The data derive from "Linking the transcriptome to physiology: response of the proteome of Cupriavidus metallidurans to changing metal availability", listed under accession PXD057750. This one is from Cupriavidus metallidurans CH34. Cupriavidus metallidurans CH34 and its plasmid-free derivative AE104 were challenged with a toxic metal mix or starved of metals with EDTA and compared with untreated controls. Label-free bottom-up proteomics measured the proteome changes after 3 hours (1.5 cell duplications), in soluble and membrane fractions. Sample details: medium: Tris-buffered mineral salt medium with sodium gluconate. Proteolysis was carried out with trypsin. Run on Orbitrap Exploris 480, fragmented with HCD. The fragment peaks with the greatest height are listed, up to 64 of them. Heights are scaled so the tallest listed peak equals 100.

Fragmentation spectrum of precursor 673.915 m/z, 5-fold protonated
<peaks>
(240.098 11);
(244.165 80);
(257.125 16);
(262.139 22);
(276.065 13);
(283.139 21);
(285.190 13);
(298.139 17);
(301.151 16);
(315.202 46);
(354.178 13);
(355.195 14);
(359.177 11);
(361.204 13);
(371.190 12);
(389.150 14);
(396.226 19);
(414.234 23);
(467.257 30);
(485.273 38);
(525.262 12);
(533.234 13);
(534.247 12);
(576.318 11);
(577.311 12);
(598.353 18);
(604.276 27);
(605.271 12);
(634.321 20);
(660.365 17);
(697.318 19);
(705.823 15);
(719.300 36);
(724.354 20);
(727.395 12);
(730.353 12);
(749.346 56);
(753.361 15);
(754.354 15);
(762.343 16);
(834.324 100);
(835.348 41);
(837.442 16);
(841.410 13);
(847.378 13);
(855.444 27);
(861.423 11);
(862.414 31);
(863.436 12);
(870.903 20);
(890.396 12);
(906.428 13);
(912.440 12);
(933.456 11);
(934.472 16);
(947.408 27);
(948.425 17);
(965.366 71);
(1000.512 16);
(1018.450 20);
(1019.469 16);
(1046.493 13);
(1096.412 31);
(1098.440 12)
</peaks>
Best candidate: AGALTAIEQINAAGGAN[Deamidated]GNKFEAVMMDDAC[Carbamidomethyl]EPK
Assignment confidence: favoured
Runners-up: AGALTAIEQINAAGGANGN[Deamidated]KFEAVMMDDAC[Carbamidomethyl]EPK [outside chance]
Taxon: Cupriavidus metallidurans; Neutral mass: 3364.539 Da
Interpreted peaks for the leading candidate:
834.32,y7
244.17,y2
965.37,y8
485.27,b6
719.30,y6
1096.41,y9
467.26,b6-H2O
604.28,y5
855.44,b9
414.23,b5
1018.45,y29^3+
396.23,b5-H2O
598.35,b7
837.44,b9-H2O
257.13,int. NAA
355.20,y3-H2O
533.23,y4
371.19,int. IEQ
1098.44,y21-NH3^2+
727.40,b8